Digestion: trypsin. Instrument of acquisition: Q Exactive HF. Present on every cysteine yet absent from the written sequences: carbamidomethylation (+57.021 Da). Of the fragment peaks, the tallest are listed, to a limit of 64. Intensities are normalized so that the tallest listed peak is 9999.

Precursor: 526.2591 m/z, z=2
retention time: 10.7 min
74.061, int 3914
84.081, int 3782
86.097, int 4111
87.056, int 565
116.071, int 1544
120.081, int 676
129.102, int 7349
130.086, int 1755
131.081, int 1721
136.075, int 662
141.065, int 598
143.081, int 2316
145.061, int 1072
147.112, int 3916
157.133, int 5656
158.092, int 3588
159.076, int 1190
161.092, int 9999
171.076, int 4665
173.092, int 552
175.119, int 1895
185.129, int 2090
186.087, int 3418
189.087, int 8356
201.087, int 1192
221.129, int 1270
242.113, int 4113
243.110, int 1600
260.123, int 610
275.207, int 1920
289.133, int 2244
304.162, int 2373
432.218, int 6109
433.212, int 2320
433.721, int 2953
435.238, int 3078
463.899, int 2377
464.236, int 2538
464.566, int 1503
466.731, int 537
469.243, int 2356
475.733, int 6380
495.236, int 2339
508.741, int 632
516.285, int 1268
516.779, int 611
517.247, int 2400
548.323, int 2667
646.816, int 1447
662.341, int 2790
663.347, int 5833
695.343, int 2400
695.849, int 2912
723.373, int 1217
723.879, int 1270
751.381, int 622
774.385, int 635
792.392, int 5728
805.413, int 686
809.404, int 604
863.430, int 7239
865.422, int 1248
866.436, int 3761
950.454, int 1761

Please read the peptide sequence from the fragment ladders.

The precursor sits at m/z 526.2591 with charge 2+, so the neutral mass is 1050.504 Da.

Stepping through the y ions from the C-terminus, beginning from water plus a proton (19.018):
y1 147.112: +128.094 = K
y2 275.207: +128.095 = K
y3 435.238: +160.031 = C(+57.02)
y4 548.323: +113.085 = L/I
y5 663.347: +115.024 = D
y6 792.392: +129.045 = E
y7 863.430: +71.038 = A
y8 950.454: +87.024 = S
MH+ - last y ion: 101.06 = T

b series, read from the N-terminus, beginning at a proton (1.007):
b2 189.087: +188.080 = tentatively G + M, or S + T, order unknown
b3 260.123: +71.036 = A

The peptide that matches is TSAEDICKK, with a calculated mass of 1050.502 Da. Telling L from I takes more than these masses.

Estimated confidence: high
Fragment matches: 161.092 a2; 189.087 b2; 129.102 y1-H2O; 863.430 y7; 475.733 y8++; 432.218 y7++; 663.347 y5; 792.392 y6; 171.076 b2-H2O; 242.113 b3-H2O; 86.097 immonium L/I; 147.112 y1; 74.061 a1; 84.081 immonium K-NH3; 435.238 y3; 548.323 y4; 517.247 parent-H2O++; 289.133 int(CK); 275.207 y2; 950.454 y8; 130.086 y1-NH3; 131.081 int(SA-CO); 201.087 int(AE); 159.076 int(SA); 774.385 y6-H2O; 260.123 b3; 141.065 int(SA-H2O); 173.092 int(AE-CO); 466.731 y8-H2O++